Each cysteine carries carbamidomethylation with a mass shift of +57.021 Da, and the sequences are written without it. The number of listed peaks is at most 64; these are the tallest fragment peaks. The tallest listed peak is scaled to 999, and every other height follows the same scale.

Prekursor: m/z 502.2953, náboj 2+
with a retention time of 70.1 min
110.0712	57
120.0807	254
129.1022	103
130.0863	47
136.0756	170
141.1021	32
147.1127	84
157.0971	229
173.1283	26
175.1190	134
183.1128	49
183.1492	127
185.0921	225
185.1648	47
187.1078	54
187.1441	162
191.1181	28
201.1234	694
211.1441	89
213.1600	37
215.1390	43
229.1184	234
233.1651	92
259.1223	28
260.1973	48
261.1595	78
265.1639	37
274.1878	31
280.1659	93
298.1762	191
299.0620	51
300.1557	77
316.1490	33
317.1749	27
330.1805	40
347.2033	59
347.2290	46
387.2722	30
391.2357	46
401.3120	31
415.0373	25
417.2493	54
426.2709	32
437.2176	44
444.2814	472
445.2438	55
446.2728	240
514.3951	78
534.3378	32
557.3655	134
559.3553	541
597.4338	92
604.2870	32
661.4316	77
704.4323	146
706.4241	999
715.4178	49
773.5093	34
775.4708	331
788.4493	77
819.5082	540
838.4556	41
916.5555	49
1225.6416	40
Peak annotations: 120.0807 = imm. F, 157.0971 = a2, 173.1283 = internal-VT-CO, 175.1190 = y1, 183.1128 = internal-VT-H2O, 183.1492 = internal-PL-CO, 185.0921 = b2, 185.1648 = internal-IV-CO, 201.1234 = internal-VT, 211.1441 = internal-PL, 213.1600 = internal-IV, 233.1651 = internal-LF-CO, 261.1595 = internal-LF, 280.1659 = b3-H2O, 298.1762 = b3, 330.1805 = y3-NH3, 347.2033 = y3, 417.2493 = a4, 445.2438 = b4, 446.2728 = y4, 559.3553 = y5, 706.4241 = y6, 819.5082 = y7, 916.5555 = y8
Peptide candidates:
- SPLFIVTAR: 90%
Elemental formula: C47H78N12O12
Precursor mass error: -10.1 ppm
Share of listed intensity explained: 60%
Cleavages seen: 7 of 8
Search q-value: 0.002
Measured neutral mass: 1002.576 Da
Cleavage: one end was not made by the enzyme
Order not shown by the fragments: T7-A8

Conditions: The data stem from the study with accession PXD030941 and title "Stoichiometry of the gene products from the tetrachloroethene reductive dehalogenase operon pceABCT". Proteolysis was carried out with trypsin. MS/MS acquired on Orbitrap Exploris 480.